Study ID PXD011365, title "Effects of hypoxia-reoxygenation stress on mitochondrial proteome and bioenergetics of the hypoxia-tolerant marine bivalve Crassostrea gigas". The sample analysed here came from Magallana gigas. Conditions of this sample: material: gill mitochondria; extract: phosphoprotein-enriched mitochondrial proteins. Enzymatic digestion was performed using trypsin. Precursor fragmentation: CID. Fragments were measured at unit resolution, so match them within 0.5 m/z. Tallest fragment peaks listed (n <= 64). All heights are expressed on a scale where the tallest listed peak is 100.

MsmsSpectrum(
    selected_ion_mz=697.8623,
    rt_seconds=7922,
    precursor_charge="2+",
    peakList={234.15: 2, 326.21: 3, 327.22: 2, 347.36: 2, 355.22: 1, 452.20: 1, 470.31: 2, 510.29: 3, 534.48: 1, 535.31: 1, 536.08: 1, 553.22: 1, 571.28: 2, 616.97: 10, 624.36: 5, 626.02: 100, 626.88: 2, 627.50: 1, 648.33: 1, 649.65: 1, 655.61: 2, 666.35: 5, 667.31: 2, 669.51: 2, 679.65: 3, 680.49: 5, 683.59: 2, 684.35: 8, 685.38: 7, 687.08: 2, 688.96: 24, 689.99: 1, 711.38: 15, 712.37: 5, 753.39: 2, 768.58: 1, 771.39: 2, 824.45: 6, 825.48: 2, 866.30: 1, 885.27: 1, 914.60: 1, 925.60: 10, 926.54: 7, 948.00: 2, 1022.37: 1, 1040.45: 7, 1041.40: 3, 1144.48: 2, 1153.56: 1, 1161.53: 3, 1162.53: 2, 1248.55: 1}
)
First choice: GSPLDTLSNYLSK
P(correct): 70%
Competing matches: GSPIDTLSNYLSK (25%)
Leucine and isoleucine cannot be told apart here.
Observed mass: 1393.710 Da
Ion assignments (first sequence): 626.02 y11++; 688.96 prec-H2O++; 711.38 y6+; 616.97 y11-H2O++; 925.60 y8+; 684.35 b7+; 1040.45 y9+; 926.54 y8+ isotope; 824.45 y7+; 712.37 y6+ isotope; 624.36 y5+; 666.35 b7-H2O+; 1041.40 y9+ isotope; 1161.53 b11+; 510.29 y4+; 571.28 b6+; 825.48 y7+ isotope; 1144.48 b11-NH3+; 667.31 b7-H2O+ isotope; 753.39 b8-H2O+; 234.15 y2+; 771.39 b8+; 1162.53 b11+ isotope